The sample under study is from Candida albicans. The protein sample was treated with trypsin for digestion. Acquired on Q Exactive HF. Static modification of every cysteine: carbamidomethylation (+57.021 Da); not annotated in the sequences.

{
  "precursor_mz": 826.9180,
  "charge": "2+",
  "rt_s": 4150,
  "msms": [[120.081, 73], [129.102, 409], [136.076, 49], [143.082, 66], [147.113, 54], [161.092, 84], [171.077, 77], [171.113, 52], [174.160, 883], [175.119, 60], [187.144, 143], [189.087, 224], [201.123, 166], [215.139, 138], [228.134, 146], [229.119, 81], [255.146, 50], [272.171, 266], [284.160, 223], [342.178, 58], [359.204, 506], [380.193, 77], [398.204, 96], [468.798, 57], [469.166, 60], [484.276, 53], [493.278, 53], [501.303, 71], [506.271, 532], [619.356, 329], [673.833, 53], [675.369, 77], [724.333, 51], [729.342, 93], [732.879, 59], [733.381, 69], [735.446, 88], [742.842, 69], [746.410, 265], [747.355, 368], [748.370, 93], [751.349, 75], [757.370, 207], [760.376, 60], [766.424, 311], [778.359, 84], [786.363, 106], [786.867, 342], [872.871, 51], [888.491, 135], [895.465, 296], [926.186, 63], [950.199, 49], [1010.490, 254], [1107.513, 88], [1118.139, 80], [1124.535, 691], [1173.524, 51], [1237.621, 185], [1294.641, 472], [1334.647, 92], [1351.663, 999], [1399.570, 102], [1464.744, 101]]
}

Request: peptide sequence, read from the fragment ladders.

Precursor: m/z 826.9180; charge: 2+; neutral mass: 1651.821 Da.

y series, C-terminal residue first, counted from water plus a proton (19.018):
y1 175.119: +156.101 = R
y2 272.171: +97.052 = P
y3 359.204: +87.033 = S
y4 506.271: +147.067 = F
y5 619.356: +113.085 = L/I
y6 766.424: +147.068 = F
y7 895.465: +129.041 = E
y8 1010.490: +115.025 = D
y9 1124.535: +114.045 = N
y10 1237.621: +113.086 = L/I
y(n) 1351.663: +114.042 = tentatively N, or G + G
y(n) 1464.744: +113.081 = L/I
Final y -> MH+: 188.08 = possibly S + T

For the b series, read from the N-terminus and start from a proton (1.007):
b2 189.087: +188.080 = possibly G + M, or S + T
b(n) 1294.641: +1105.554 = an unread stretch
Spacing between the final b ion and MH+ minus water: 340.18 = an unread stretch

From these steps alone: [gap 188.080]L[gap 114.042]LNDEFLFSPR. Read L as L or I.

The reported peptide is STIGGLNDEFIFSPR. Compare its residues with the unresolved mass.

The gap of 188.080 is ST, calculated 188.080.
The gap of 114.042 is GG, calculated 114.043.
Whole peptide: calculated 1651.821 Da, measured 1651.821.

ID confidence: 99%
What each peak is: 175.119 y(1) +R, 272.171 y(2) +P, 359.204 y(3) +S, 506.271 y(4) +F, 619.356 y(5) +I, 766.424 y(6) +F, 895.465 y(7) +E, 1010.490 y(8) +D, 1124.535 y(9) +N, 1237.621 y(10) +L, 1351.663 y(12) +GG, 1464.744 y(13) +I, 732.879 y(13)^2, 189.087 b(2) +ST, 1294.641 b(12), 255.146 y(2)-NH3, 342.178 y(3)-NH3, 1107.513 y(9)-NH3, 1334.647 y(12)-NH3, 171.077 b(2)-H2O, 284.160 b(3)-H2O, 398.204 b(5)-H2O, 161.092 a(2), 171.113 internal IG, 187.144 internal TI-CO, 215.139 internal TI, 228.134 internal LN, 120.081 F immonium, 733.381 y(13)^2 iso1